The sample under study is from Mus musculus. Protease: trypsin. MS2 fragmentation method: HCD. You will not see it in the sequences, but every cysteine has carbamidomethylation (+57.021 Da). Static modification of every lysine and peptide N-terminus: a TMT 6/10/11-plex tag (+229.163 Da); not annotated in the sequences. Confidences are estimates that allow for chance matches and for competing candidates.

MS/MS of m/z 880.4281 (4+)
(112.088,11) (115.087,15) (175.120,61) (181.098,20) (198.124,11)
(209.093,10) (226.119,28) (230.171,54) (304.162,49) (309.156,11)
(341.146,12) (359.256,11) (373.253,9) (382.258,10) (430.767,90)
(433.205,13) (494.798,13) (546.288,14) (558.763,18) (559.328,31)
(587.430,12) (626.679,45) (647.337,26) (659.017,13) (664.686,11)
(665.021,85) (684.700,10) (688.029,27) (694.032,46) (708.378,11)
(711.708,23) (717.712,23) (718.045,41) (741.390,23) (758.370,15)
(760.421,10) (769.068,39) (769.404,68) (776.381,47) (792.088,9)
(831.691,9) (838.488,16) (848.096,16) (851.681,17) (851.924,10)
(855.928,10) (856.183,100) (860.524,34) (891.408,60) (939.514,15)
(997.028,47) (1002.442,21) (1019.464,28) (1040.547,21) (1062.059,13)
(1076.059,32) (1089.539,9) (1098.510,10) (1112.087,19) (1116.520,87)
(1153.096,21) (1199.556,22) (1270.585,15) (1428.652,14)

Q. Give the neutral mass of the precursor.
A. That works out to 3517.683 Da: (m/z − 1.00728) × 4.

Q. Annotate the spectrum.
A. 175.12 (y1), 304.16 (y2), 433.21 (y3), 546.29 (y4), 647.34 (y5), 776.38 (y6), 891.41 (y7), 1019.46 (y8), 1116.52 (y9), 558.76 (y9²⁺), 587.43 (b1), 373.25 (b3²⁺), 860.52 (b4), 430.77 (b4²⁺), 494.80 (b6²⁺), 838.49 (b10²⁺), 559.33 (b10³⁺), 939.51 (b12²⁺), 626.68 (b12³⁺), 997.03 (b13²⁺), 665.02 (b13³⁺), 1040.55 (b14²⁺), 694.03 (b14³⁺), 1076.06 (b15²⁺), 717.71 (b15³⁺), 741.39 (b16³⁺), 758.37 (y6-H2O), 1002.44 (y8-NH3), 1098.51 (y9-H2O), 1199.56 (y10-H3PO4), 1270.59 (y11-H3PO4), 1428.65 (y13-H3PO4), 1153.10 (b17-H3PO4²⁺), 855.93 (parent-H3PO4⁴⁺), 198.12 (internal-PQ-CO), 226.12 (internal-PQ), 341.15 (internal-PQD), 112.09 (R-NH3 immonium), 230.17 (intact tag), 718.05 (b15³⁺ 13C)

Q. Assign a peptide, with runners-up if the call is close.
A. KSADAGSQKDSDDSAAT(+79.97)PQDETIEER, 0.99

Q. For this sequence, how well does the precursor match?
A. The theoretical m/z is 880.4239, which gives an error of +4.7 ppm.

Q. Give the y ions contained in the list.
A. y1, y2, y3, y4, y5, y6, y7, y8 and y9.

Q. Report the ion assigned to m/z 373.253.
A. Identity of m/z 373.253: b3²⁺ - the first 3 residues (KSA), charge 2+.